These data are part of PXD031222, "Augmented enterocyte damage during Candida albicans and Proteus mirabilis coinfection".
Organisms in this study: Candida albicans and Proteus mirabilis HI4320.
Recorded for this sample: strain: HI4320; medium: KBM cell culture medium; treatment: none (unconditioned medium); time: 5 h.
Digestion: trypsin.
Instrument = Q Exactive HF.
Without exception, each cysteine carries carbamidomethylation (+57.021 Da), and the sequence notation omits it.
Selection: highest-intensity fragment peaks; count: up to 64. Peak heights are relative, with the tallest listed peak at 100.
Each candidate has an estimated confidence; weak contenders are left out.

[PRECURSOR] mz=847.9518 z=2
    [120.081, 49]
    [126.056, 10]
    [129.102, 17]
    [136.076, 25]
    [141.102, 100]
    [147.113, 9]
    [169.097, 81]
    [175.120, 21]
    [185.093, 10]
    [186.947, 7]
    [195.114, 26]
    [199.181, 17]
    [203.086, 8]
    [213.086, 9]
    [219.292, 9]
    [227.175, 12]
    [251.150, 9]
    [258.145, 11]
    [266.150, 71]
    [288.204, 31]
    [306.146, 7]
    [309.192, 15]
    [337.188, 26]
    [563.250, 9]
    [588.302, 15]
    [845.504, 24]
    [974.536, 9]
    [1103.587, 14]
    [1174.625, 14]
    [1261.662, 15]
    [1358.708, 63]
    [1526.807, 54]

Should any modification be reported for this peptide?
None to report.

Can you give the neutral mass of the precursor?
Subtract 1.00728 from the m/z and multiply the result by 2: 1693.889 Da.

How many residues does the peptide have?
16 amino acid residues.

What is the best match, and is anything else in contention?
* APPAPSAEETLLTEIR, probability 0.99

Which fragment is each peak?
a2 at 141.102, b2 at 169.097, y1 at 175.120, int PS at 185.093, int PP at 195.114, int LL-CO at 199.181, int LL at 227.175, b3 at 266.150, y2 at 288.204, a4 at 309.192, b4 at 337.188, y7 at 845.504, y8 at 974.536, y9 at 1103.587, y10 at 1174.625, y11 at 1261.662, y12 at 1358.708, y14 at 1526.807

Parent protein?
Large-conductance mechanosensitive channel (mscL, B4F1L3, Proteus mirabilis), residues 112 to 127.

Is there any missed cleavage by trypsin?
None.